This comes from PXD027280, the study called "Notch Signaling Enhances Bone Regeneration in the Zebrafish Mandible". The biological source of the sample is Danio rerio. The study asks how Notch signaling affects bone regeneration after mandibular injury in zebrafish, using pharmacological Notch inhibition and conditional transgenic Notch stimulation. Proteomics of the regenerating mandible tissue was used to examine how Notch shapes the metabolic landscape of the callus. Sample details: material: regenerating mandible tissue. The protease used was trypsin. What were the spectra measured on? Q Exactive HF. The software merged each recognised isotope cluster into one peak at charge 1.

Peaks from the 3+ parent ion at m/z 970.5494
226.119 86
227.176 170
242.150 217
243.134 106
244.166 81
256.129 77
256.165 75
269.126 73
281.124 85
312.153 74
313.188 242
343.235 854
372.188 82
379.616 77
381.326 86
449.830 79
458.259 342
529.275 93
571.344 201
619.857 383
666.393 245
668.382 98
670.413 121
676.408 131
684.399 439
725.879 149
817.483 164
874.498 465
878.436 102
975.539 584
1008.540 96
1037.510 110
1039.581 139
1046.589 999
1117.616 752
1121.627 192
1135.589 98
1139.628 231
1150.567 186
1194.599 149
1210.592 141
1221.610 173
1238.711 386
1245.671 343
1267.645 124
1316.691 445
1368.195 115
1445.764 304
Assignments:
343.24 y3 +PVK
458.26 y4 +D
571.34 y5 +I
670.41 y6 +V
817.48 y7 +F
874.50 y8 +G
975.54 y9 +T
1046.59 y10 +A
1117.62 y11 +A
1245.67 y12 +Q
1445.76 y14 +EA
684.40 b6
1139.63 b11
1238.71 b12 +V
619.86 b12++
676.41 b13++ +L
666.39 b6-H2O
1008.54 b10-H2O
1121.63 b11-H2O
227.18 internal LL
243.13 internal LE
256.13 internal TPG
312.15 internal DPV
372.19 internal QAAT
Possible peptides:
1. NK[+57.0215]GLLTPGTSLVLLEAQAATGFVIDPVK	55%
2. [+57.0215]-NKGLLTPGTSLVLLEAQAATGFVIDPVK	5%
The fragments leave the site open.
Precursor neutral mass: 2908.626 Da